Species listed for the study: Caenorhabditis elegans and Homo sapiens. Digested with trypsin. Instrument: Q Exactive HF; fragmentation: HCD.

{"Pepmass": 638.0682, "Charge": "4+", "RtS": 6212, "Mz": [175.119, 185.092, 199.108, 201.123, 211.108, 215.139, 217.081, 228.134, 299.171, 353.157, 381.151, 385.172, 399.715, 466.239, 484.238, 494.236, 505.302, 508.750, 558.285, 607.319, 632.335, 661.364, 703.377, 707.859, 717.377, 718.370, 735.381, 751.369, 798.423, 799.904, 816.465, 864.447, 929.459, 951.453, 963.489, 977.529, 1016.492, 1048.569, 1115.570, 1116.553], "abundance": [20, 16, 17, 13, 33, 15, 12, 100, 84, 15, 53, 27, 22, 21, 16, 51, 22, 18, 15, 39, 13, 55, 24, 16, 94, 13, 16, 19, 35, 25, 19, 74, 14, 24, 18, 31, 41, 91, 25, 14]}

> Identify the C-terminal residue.
Arginine, i.e. R.

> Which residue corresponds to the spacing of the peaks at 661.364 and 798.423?
The spacing comes out at 137.059. That corresponds to histidine (H), residue mass 137.059.

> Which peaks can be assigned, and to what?
175.119 (y1+); 661.364 (y7+); 798.423 (y8+); 399.715 (y8++); 929.459 (y9+); 1016.492 (y10+); 508.750 (y10++); 1115.570 (y11+); 558.285 (y11++); 707.859 (y14++); 751.369 (y15++); 799.904 (y16++); 381.151 (b4+); 494.236 (b5+); 607.319 (b6+); 735.381 (b7+); 951.453 (b9+); 717.377 (b7-H2O+); 353.157 (a4+); 466.239 (a5+); 185.092 (internal PS); 201.123 (internal SI); 217.081 (internal TD); 385.172 (internal PSAE); 484.238 (internal PSAEV)

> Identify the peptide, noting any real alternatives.
DGAHIIQTDPSAEVVSMHGTSIGAR
Confidence: 0.99
Apparently also in the isolation window: VQAIFPDGSLTK [z=2] - 228.134 (b2+); 299.171 (b3+); 505.302 (y5+); 864.447 (y8+); 977.529 (y9+); 1048.569 (y10+)